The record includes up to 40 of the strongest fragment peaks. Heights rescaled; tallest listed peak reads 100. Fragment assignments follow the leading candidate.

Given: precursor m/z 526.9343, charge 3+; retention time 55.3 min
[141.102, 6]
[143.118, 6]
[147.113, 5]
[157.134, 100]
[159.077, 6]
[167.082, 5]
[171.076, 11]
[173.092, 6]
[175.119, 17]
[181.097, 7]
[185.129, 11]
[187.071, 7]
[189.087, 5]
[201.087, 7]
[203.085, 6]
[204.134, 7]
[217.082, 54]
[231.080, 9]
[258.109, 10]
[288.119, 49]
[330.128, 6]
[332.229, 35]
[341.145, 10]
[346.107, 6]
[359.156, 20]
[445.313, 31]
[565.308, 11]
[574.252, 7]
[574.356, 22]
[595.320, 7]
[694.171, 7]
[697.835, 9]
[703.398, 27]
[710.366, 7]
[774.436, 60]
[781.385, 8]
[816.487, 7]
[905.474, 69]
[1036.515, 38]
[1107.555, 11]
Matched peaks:
147.113  y(1) +K
332.229  y(2) +K(cam)
445.313  y(3) +L
574.356  y(4) +E
703.398  y(5) +E
774.436  y(6) +A
905.474  y(7) +M
1036.515  y(8) +M
1107.555  y(9) +A
697.835  y(12)++ +TDA
185.129  b(2) +AI
157.134  a(2)
159.077  internal DA-CO
173.092  internal AE-CO
187.071  internal DA
189.087  internal TD-CO
201.087  internal AE
203.085  internal AM
217.082  internal TD
258.109  internal DAA
288.119  internal TDA
330.128  internal AEE
359.156  internal TDAA
Interpretation: AITDAAMMAEELK(cam)K
Match confidence: weak
Other possibilities: AITDAAMMAEELKK(cam) [very weak]
The peaks do not settle the modification site.

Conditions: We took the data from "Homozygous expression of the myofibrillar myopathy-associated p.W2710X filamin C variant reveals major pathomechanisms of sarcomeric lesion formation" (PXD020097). The sample is from Mus musculus. Conditions of this sample: material: soleus muscle fiber sarcoplasm, laser-microdissected; extract: tryptic digest. Protein cleavage by trypsin. MS instrument: Q Exactive.